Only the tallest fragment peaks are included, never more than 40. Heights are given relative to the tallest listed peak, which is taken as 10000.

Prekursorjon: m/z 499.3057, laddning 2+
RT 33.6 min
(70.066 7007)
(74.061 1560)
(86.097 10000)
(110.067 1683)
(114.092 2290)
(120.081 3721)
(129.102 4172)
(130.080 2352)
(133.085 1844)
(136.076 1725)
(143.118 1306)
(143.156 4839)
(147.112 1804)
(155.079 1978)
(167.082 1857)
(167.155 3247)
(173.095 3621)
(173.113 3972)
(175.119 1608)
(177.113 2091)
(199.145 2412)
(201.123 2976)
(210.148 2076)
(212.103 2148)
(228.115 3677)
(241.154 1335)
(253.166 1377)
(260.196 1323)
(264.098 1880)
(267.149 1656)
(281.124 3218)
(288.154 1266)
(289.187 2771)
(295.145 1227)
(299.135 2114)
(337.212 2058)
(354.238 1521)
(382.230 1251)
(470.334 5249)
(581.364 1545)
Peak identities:
147.112: y(1)
260.196: y(2)
470.334: y(4)
173.095: b(2)
129.102: y(1)-18
581.364: y(5)-17
155.079: b(2)-18
70.066: immonium P
74.061: immonium T
86.097: immonium L/I
Proposed peptides:
- ATNIQPLLK, 99%
PTMs: none | Formula: C45H80N12O13 | Monoisotopic mass: 996.5968 Da | Error: +0.1 ppm | Explained intensity: 36% | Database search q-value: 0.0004 | Residues the ladder does not order: A1-T2, N3-Q5, P6-L7

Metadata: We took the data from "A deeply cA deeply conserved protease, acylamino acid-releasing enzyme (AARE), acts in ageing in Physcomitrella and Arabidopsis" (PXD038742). The sample: organism: Physcomitrella patens. The sample was digested using trypsin. Which instrument? Q Exactive.